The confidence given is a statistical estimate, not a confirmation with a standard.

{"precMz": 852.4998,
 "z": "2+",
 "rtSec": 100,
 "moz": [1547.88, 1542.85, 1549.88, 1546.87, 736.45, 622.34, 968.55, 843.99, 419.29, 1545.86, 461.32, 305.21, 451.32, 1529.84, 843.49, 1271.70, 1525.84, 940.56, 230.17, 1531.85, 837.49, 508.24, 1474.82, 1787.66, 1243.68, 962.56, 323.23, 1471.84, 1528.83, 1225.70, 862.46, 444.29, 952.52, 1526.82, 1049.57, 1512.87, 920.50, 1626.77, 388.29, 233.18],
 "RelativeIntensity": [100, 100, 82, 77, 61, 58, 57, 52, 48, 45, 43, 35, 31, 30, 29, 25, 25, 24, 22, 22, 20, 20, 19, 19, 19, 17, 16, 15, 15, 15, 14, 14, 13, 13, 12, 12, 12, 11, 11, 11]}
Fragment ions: y(1) 451.32, y(4) 736.45, y(6) 962.56, y(7) 1049.57, y(9) 1243.68, y(9)^2+ 622.34, b(1) 461.32, b(6) 968.55, a(6) 940.56, prec-18^2+ 843.49, prec-17^2+ 843.99, int(PPSPE) 508.24, tag ion 305.21
Peptide matches:
* (tmtpro)-RPPSPEPSTK(tmtpro) | high, 98%
Molecular formula: C63[13C]14H128N16[15N]4O22; Share of listed intensity explained: 36%; Backbone bonds with an ion: 5 of 9; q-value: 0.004; Precursor neutral mass: 1702.985 Da; Residues the ladder does not order: P5-E6, P7-T9

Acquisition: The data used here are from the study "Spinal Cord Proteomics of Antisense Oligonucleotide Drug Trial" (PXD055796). The material is from Homo sapiens. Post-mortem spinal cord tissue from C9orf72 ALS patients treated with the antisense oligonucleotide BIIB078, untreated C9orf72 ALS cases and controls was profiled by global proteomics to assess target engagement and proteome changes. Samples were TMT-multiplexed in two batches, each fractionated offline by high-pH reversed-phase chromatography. Urea lysis, LysC/trypsin digestion, HLB desalting, TMT labelling with a pooled internal standard per batch, high-pH reversed-phase offline fractionation, nano C18 180-min gradient, data-dependent HCD MS/MS on Orbitrap Astral. Recorded for this sample: run type: fraction series; material: spinal cord tissue; extract: high-pH reversed-phase peptide fraction; fraction: 86. Proteolysis was carried out with trypsin. The peptide ions were fragmented by HCD; the mass spectrometer was Orbitrap Astral.